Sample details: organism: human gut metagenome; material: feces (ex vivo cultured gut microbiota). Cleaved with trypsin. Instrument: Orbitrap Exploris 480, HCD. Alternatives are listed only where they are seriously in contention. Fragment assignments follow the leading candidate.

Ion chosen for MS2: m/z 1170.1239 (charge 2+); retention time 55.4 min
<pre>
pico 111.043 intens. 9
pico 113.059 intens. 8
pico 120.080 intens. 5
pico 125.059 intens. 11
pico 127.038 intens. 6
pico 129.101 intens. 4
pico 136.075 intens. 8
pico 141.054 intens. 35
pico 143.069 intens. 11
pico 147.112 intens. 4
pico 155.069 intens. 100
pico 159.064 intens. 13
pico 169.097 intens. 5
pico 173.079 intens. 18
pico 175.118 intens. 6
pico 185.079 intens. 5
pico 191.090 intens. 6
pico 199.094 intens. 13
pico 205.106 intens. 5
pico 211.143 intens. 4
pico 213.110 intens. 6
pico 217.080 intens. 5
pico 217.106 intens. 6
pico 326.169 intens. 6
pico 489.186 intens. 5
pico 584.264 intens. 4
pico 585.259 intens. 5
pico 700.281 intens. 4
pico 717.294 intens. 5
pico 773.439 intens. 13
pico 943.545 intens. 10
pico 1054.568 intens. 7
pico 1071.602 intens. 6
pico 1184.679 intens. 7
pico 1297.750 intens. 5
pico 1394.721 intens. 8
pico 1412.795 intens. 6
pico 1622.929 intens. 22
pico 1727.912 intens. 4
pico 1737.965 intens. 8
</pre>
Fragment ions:
ion	m/z
y1-H2O	129.10
y1	147.11
b2	217.08
LDP internal	326.17
b5	489.19
b6-H2O	584.26
b6-NH3	585.26
b7-NH3	700.28
b7	717.29
y7	773.44
y9	943.55
y10-NH3	1054.57
y10	1071.60
y11	1184.68
y12	1297.75
y13	1412.80
y15	1622.93
y16	1737.97
Best match: SEGNTLDPLDIIQGIGLEDLVK (high)
Molecular formula: C102H171N25O37
Theoretical neutral mass: 2338.2268 Da
Precursor mass error: +2.8 ppm
Explained intensity: 30%
Cleavages seen: 11 of 21
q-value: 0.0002
Stretches of unproven order: S1-E2, G3-T5, P8-L9, G14-I15, G16-V21